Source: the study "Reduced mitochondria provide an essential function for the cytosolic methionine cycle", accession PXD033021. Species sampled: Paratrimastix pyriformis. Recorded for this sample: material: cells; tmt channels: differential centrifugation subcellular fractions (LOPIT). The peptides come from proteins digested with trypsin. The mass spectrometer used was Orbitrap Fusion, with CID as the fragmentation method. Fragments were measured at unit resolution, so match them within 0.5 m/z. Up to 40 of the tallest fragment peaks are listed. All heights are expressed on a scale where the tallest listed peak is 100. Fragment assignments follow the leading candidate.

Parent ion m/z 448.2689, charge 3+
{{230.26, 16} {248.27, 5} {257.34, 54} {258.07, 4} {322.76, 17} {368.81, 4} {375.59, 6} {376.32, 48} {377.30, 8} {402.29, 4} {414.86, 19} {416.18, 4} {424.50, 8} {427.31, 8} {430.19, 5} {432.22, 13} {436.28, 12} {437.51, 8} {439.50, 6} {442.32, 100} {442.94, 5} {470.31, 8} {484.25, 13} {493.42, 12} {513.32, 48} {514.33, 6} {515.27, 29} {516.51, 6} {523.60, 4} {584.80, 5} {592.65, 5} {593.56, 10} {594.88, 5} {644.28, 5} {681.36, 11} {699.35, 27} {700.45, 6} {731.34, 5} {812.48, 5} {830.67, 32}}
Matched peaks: y1 = 376.32; y2 = 513.32; y2++ = 257.34; y3 = 644.28; y3++ = 322.76; y4 = 731.34; y5++ = 414.86; b2 = 402.29; b3 = 515.27; b5 = 699.35; b6 = 830.67; b7++ = 484.25; b5-H2O = 681.36; b6-H2O = 812.48; p-H2O+++ = 442.32; y1 isotope = 377.30; y2 isotope = 514.33; b5 isotope = 700.45
Peptide matches:
- (+229.16)-ATLPSMHK(+229.16), 0.99
PTMs: a TMT 6/10/11-plex tag on the N-terminus and a TMT 6/10/11-plex tag on K8 | Formula: C54[13C]8H105N13[15N]2O15S | Mass error: +0.3 ppm | Explained intensity: 73% | Source protein: Membrane-associated protein (PAPYR_1043, A0ABQ8UVC9) | Observed mass: 1341.785 Da | Residues whose order the peaks leave open: A1-T2